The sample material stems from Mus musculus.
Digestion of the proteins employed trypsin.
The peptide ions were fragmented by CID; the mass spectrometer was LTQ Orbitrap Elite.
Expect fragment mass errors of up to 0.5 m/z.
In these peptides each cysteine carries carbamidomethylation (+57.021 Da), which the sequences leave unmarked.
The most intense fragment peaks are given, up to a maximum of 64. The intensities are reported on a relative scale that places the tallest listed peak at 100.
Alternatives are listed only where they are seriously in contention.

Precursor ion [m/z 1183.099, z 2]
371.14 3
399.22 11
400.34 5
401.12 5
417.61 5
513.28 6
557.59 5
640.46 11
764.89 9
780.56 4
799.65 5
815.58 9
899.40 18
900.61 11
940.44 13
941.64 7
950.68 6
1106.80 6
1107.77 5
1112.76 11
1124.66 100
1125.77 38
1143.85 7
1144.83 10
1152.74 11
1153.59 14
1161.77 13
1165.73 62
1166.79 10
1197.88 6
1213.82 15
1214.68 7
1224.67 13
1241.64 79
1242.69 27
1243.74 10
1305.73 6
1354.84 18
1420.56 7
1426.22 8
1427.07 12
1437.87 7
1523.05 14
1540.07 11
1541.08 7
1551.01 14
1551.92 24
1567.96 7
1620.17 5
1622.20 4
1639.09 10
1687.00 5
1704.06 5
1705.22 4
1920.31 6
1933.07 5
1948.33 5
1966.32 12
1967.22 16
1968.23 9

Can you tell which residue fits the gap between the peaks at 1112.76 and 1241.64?
Peak-to-peak difference 128.88; matches glutamate (E), residue mass 129.04.

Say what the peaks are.
y9 1124.66
b10 1241.64
y9 isotope 1125.77
b10 isotope 1242.69
y11 1354.84
b13 1551.01
a13 or y13-NH3 1523.05
b7 940.44
b10-NH3 1224.67
y13 1540.07
b3 399.22
b9 1112.76
y6 815.58
b12 1437.87
y13 isotope 1541.08
y9-H2O 1106.80

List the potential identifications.
#1 RLETYYNATEPVISFYDKR 0.99

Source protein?
Adenylate kinase isoenzyme 1 (Ak1, Q9R0Y5), residues 149 to 167.